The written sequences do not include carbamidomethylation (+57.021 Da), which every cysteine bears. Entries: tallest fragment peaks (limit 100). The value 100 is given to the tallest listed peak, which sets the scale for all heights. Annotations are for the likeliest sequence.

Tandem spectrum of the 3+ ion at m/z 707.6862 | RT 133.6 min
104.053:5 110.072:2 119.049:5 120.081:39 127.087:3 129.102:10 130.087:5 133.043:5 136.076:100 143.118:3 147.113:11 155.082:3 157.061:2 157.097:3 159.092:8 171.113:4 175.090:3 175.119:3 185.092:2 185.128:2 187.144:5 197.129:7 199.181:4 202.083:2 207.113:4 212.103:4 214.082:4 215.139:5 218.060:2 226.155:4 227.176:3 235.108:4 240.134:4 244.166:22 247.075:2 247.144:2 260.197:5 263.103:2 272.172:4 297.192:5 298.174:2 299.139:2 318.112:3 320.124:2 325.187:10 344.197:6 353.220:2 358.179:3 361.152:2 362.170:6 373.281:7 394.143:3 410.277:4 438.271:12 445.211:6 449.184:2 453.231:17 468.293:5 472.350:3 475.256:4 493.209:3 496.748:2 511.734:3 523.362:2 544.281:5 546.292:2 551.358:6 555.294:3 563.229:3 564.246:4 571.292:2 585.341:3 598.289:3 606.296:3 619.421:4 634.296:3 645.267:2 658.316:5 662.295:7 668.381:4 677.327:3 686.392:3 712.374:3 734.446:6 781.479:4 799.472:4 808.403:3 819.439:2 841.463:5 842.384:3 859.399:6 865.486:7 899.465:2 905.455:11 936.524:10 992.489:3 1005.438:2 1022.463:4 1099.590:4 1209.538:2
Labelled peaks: y_1 +K = 147.113, y_2 +I = 260.197, y_3 +L = 373.281, y_3^2+ = 187.144, y_4 +V = 472.350, y_5 +F = 619.421, y_6 +D = 734.446, y_7 +M = 865.486, y_8 +A = 936.524, y_9 +Y = 1099.590, b_2 +SP = 185.092, b_3 +L = 298.174, b_4 +M[Oxidation] = 445.211, b_5 +V = 544.281, b_8 +NSN = 859.399, b_9 +Y = 1022.463, y_1-H2O = 129.102, y_1-NH3 = 130.087, b_9-NH3 = 1005.438, a_2 = 157.097, internal-LI-CO = 199.181, internal-NS = 202.083, internal-YA-CO = 207.113, internal-LI = 227.176, internal-YA = 235.108, internal-MD = 247.075, internal-FV = 247.144, internal-DF = 263.103, internal-AMD = 318.112, internal-PLM[Oxidation] = 358.179, internal-M[Oxidation]VN = 361.152, internal-DFV = 362.170, internal-MDF = 394.143, internal-DFVL = 475.256, internal-MDFV = 493.209, internal-PLM[Oxidation]VN = 571.292, imm. M = 104.053, imm. F = 120.081, imm. Y = 136.076
Peptide: SPLM[Oxidation]VNSNYYAMDFVLIK (high)
Modified residues: oxidation on M4; Formula: C97H149N21O28S2; Monoisotopic mass: 2120.0322 Da; Precursor mass error: +2.1 ppm; Intensity explained: 53%; Cleavages seen: 14 of 17; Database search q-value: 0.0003; From protein: Carnitine O-palmitoyltransferase 1, muscle isoform (Cpt1b, Q924X2); Location: 248-265; Organism: Mus musculus; Precursor neutral mass: 2120.037 Da
Apparently also in the isolation window: LTFPGGLLIGCSPGFM[Oxidation]NVPK, charge 3, m/z 707.70; its peaks: b_2 = 215.139, y_2 = 244.166, b_7 = 686.392, b_8 = 799.472, y_7 = 808.403, y_8 = 905.455, y_9 = 992.489, y_11 = 1209.538

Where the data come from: Sample source (organism): Mus musculus. Experimental condition: genotype: wild type; material: heart; extract: integral membrane fraction (carbonate-extracted); time: adult. Cleavage enzyme: trypsin.